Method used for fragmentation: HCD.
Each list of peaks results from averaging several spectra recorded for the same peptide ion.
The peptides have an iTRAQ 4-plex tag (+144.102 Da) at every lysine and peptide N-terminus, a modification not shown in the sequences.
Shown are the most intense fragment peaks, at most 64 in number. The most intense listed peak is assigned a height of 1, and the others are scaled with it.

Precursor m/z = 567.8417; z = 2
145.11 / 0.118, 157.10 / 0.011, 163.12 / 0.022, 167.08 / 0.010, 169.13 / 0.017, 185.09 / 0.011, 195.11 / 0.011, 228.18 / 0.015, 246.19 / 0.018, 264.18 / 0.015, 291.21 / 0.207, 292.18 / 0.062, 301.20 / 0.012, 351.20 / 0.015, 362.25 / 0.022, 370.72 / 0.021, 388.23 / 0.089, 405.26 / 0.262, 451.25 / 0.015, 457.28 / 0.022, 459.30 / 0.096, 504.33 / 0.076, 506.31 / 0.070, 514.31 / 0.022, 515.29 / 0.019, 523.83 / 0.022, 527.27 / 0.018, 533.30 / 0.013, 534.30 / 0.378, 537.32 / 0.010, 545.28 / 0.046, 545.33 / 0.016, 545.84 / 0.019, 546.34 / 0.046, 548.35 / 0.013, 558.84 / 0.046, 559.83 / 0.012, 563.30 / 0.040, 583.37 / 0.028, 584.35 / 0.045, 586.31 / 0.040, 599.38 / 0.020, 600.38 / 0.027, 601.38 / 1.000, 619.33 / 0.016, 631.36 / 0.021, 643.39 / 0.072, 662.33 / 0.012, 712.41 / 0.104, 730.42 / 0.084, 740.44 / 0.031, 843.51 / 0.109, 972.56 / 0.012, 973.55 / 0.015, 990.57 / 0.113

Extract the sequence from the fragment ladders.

In neutral form, the 2+ precursor at m/z 567.8417 has a mass of 1133.669 Da.

y-ion series, C-terminus onward, starting at 19.018 (water plus a proton):
y1 291.21: +272.19 = K(+144.10)
y3 504.33: +213.12 = tentatively G + R, or N + V, order unknown
y4 601.38: +97.05 = P
y6 843.51: +242.13 = tentatively E + L/I, order unknown
Mass difference, last y ion to MH+: 291.17 = F with the terminal +144.10

Take a proton (1.007) as the start and read the b series from the N-terminus:
b1 292.18: +291.17 = F with the terminal +144.10
b2 405.26: +113.08 = L/I
b3 534.30: +129.04 = E
b4 631.36: +97.06 = P
b5 730.42: +99.06 = V
Gap from the last b ion to MH+ - H2O: 386.25 = tentatively K(+144.10) + N, order unknown

From b 730.42, y 291.21 and the neutral mass: 114.05 = N

The peptide comes out as FLEPVNK, calculated mass 1133.669 Da. The ladders do not distinguish L from I.

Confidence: secure
Explained peaks: 145.11 = whole tag, 264.18 = a1, 291.21 = y1, 292.18 = b1, 388.23 = y2-NH3, 405.26 = b2, 504.33 = y3, 506.31 = a3, 534.30 = b3, 558.84 = prec-H2O²⁺, 583.37 = y4-H2O, 584.35 = y4-NH3, 601.38 = y4, 631.36 = b4, 712.41 = b5-H2O, 730.42 = b5, 843.51 = y6